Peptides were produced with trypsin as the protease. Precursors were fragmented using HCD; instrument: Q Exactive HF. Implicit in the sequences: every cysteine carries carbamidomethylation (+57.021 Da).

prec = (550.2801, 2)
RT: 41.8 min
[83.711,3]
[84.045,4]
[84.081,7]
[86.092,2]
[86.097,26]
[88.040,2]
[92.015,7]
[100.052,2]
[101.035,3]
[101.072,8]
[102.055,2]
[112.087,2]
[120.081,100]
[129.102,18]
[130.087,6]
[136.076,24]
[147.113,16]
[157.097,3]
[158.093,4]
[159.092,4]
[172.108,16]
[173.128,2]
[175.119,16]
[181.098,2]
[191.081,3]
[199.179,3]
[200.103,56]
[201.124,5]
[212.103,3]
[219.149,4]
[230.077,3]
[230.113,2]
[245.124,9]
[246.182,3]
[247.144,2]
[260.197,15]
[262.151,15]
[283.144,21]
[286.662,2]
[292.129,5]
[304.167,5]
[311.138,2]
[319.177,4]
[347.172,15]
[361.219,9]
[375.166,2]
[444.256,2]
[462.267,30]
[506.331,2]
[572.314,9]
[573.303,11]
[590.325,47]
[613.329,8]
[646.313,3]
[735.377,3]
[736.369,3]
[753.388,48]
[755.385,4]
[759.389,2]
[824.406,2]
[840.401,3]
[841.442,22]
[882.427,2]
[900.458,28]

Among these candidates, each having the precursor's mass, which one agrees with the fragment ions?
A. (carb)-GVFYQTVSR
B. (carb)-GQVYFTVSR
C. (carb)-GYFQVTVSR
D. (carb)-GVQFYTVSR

A
Matched ions (b and y): 10 for A, 5 for B, 5 for C and 7 for D.

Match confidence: 90%
Peaks accounted for: Imm-F (120.08) | b(2) (200.10) | y(6) (753.39) | y(5) (590.33) | y(4) (462.27) | y(7) (900.46) | Imm-Y (136.08) | int(FY-CO) (283.14) | a(2) (172.11) | y(1) (175.12) | y(2) (262.15) | b(3) (347.17) | y(5)-NH3 (573.30) | y(3) (361.22) | y(2)-NH3 (245.12) | y(5)-H2O (572.31) | Imm-Q (101.07) | int(YQ) (292.13) | int(TV) (201.12) | a(3) (319.18) | int(VF-CO) (219.15) | Imm-Q-NH3 (84.05) | y(1)-NH3 (158.09) | b(1) (101.04) | int(QT-H2O) (212.10) | y(6)-H2O (735.38) | int(VF) (247.14) | int(FY) (311.14) | Imm-R-NH3 (112.09) | y(4)-H2O (444.26) | y(5)-H2O^2+ (286.66) | int(TV-CO) (173.13) | int(QT) (230.11)